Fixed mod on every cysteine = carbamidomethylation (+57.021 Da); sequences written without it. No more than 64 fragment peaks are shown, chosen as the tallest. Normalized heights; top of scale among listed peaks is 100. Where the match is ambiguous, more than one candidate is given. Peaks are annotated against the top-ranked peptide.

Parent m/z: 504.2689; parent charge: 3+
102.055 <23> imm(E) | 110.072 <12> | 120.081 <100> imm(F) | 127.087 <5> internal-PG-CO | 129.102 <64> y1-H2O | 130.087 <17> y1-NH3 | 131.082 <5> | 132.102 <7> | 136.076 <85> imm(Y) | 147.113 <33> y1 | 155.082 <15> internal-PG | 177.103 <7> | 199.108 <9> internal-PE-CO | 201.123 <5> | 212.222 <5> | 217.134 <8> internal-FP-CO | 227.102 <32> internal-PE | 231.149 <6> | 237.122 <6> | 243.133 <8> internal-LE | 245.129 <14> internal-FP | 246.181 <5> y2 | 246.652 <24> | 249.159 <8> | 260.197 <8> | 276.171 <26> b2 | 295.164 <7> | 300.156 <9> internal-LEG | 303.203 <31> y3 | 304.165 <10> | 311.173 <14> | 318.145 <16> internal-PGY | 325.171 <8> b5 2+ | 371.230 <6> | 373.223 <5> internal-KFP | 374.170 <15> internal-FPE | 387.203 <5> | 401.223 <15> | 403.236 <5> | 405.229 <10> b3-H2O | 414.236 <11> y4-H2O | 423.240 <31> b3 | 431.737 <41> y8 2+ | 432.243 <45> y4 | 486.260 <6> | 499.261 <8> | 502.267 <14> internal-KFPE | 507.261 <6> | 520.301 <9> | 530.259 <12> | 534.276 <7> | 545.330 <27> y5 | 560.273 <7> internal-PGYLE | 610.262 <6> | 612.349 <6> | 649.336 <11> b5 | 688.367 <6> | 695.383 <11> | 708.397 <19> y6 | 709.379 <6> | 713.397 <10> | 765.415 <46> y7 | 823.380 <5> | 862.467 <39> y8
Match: FKFPEPGYLEGVK
Probability correct: 99%
PTMs: none; Elemental formula: C74H107N15O19; Precursor error: -1.3 ppm; Bond coverage: 10 of 12; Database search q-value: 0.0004; From protein: Elongation factor 3A (YEF3, P16521)

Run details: The sample was prepared from Saccharomyces cerevisiae. The study asks how glucose availability, via the Ras-cAMP-PKA pathway, regulates histone H3K4 trimethylation through phosphorylation of the demethylase Jhd2 by the PKA subunit Tpk2. Affinity purification-mass spectrometry of tagged Jhd2 and Tpk2 from yeast was used to find interacting proteins and to map Jhd2 phosphorylation sites (S321, S340). Experimental condition: material: affinity-purified protein complexes from cell lysate; medium: YPD rich medium; time: grown to OD600 1.0; extract: anti-FLAG or IgG bead affinity purification, on-bead trypsin digest. Cleaved with trypsin. Run on Q Exactive HF, fragmented with HCD.